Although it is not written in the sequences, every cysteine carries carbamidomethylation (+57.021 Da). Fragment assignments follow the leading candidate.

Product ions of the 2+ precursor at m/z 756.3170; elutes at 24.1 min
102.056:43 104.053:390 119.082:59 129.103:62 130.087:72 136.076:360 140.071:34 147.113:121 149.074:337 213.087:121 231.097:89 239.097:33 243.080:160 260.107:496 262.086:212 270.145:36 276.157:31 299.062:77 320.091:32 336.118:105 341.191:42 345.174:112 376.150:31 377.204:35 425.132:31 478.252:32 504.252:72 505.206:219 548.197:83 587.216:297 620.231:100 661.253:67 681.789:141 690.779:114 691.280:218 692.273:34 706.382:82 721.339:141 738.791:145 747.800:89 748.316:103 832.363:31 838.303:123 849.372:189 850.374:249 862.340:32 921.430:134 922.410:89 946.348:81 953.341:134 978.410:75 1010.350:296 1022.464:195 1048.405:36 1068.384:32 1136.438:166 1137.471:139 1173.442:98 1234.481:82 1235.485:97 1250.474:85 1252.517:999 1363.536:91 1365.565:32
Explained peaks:
y1 +K: 147.11
y2 +E: 276.16
y3 +T: 377.20
y4 +T: 478.25
y6 +NE: 721.34
y7 +E: 850.37
y9 +TA: 1022.46
y11 +N[Deamidated]D: 1252.52
b2 +MQ: 260.11
y1-H2O: 129.10
y1-NH3: 130.09
y7-H2O: 832.36
y11-NH3: 1235.49
y12-NH3: 1363.54
y12-H2O^2: 681.79
b2-NH3: 243.08
p-NH3^2: 747.80
internal ET-H2O: 213.09
internal ET: 231.10
imm E: 102.06
imm M: 104.05
Peptide matches:
#1 MQN[Deamidated]DTAENETTEK (prob. 0.99)
PTMs: deamidation on N3 | Precursor error: +6.7 ppm | Matched intensity: 43% | Cleavages seen: 8 of 12 | Protein match: Caldesmon (CALD1, Q05682) | Position in protein: 137-149 | Protein's organism: Homo sapiens | Order not shown by the fragments: M1-Q2, N3-D4, T5-A6, N8-E9

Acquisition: Derived from Homo sapiens. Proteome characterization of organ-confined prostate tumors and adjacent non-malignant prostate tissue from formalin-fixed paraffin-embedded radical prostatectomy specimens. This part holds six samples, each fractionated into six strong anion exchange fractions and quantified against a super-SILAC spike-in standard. The sample: material: prostate tissue, FFPE radical prostatectomy; extract: whole cell protein extract, FASP digest; method: super-SILAC spike-in, SAX fractionation, Q Exactive. Digestion was done with trypsin. These are HCD spectra.